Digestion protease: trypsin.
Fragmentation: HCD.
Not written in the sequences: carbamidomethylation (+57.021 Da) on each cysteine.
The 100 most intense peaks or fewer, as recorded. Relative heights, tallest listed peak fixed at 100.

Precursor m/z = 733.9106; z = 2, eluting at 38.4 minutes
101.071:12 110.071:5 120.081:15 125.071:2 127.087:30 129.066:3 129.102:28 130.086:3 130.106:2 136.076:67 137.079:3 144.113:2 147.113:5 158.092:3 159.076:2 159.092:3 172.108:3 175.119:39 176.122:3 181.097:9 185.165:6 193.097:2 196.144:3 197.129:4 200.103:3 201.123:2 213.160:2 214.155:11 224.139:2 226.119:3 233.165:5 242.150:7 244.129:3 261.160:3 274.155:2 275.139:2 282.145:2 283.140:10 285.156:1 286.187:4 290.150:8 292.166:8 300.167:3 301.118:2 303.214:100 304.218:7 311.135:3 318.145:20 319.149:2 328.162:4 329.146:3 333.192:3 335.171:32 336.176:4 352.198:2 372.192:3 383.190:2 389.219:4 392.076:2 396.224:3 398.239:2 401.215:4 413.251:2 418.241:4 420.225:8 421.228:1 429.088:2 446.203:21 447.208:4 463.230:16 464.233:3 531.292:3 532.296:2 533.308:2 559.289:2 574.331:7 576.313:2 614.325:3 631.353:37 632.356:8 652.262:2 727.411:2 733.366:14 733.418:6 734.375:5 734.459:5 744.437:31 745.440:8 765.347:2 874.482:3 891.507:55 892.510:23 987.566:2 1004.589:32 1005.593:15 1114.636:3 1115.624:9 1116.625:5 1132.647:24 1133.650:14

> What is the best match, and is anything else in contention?
[Carbamyl]-YKQIFLGGVDKR
Probability: 98%

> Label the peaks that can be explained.
101.071 [Q immonium], 120.081 [F immonium], 136.076 [Y immonium], 137.079 [Y immonium isotope], 158.092 [y_1-NH3], 175.119 [y_1], 176.122 [y_1 isotope], 214.155 [internal QI-CO], 233.165 [internal IF-CO], 242.150 [internal QI], 244.129 [internal DK], 261.160 [internal IF], 286.187 [y_2-NH3], 303.214 [y_2], 304.218 [y_2 isotope], 318.145 [b_2-NH3], 319.149 [b_2-NH3 isotope], 329.146 [internal GGVD], 335.171 [b_2], 336.176 [b_2 isotope], 389.219 [internal QIF], 401.215 [y_3-NH3], 418.241 [y_3], 446.203 [b_3-NH3], 447.208 [b_3-NH3 isotope], 463.230 [b_3], 464.233 [b_3 isotope], 559.289 [b_4-NH3], 574.331 [y_5], 576.313 [b_4], 614.325 [y_6-NH3], 631.353 [y_6], 632.356 [y_6 isotope], 727.411 [y_7-NH3], 744.437 [y_7], 745.440 [y_7 isotope], 874.482 [y_8-NH3], 891.507 [y_8], 892.510 [y_8 isotope], 987.566 [y_9-NH3], 1004.589 [y_9], 1005.593 [y_9 isotope], 1114.636 [y_10-H2O], 1115.624 [y_10-NH3], 1116.625 [y_10-NH3 isotope], 1132.647 [y_10], 1133.650 [y_10 isotope]

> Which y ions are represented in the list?
y1, y2, y3, y5, y6, y7, y8, y9 and y10.

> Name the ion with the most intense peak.
The m/z 303.214 peak is y_2, meaning the last 2 residues (KR), charge 1+.

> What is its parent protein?
ADP/ATP translocase 2 (SLC25A5, P05141), residues 95 to 106.